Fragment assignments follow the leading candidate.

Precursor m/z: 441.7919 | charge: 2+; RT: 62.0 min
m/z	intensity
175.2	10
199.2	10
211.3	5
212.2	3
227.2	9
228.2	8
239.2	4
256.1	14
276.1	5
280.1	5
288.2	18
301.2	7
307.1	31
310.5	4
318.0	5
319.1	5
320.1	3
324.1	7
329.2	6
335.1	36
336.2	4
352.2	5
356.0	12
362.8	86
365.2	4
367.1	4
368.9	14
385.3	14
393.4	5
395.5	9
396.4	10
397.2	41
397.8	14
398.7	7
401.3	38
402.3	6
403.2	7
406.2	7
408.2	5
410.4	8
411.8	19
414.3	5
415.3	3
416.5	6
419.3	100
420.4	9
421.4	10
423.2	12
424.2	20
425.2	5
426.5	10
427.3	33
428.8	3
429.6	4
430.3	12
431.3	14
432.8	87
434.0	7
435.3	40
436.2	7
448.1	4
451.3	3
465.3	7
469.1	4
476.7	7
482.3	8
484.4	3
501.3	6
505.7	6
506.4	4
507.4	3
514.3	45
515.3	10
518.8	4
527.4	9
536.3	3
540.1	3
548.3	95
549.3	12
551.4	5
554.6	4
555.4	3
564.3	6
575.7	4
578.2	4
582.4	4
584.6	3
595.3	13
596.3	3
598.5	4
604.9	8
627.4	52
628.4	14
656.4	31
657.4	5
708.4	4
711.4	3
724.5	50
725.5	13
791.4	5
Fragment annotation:
* 175.2 = y1
* 256.1 = b3
* 288.2 = y2
* 385.3 = y7++
* 401.3 = y3
* 402.3 = y3 isotope
* 432.8 = p-H2O++
* 482.3 = b5
* 514.3 = y4
* 515.3 = y4 isotope
* 595.3 = b6
* 596.3 = b6 isotope
* 627.4 = y5
* 628.4 = y5 isotope
* 708.4 = b7
Rank 1: [Acetyl]-AAALLLLR
Estimated confidence: high
Mods: acetylation on the N-terminus
Elemental formula: C41H75N11O10
Monoisotopic mass: 881.5698 Da
Precursor error: -0.7 ppm
Organism: Rattus norvegicus
Neutral mass: 881.569 Da
Order taken from the database: none

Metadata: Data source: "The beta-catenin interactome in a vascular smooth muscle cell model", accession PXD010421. Sample source (organism): Rattus norvegicus. Sample conditions: strain: A10 (ATCC CRL-1476); material: aortic vascular smooth muscle cells; medium: high glucose DMEM with 10% fetal bovine serum; treatment: rabbit serum control pull-down; extract: immunoprecipitate eluate. Enzymatic digestion was performed using trypsin. Instrument: LTQ Orbitrap Elite (fragmentation by CID). The fragment scans are low resolution (about ±0.5 m/z).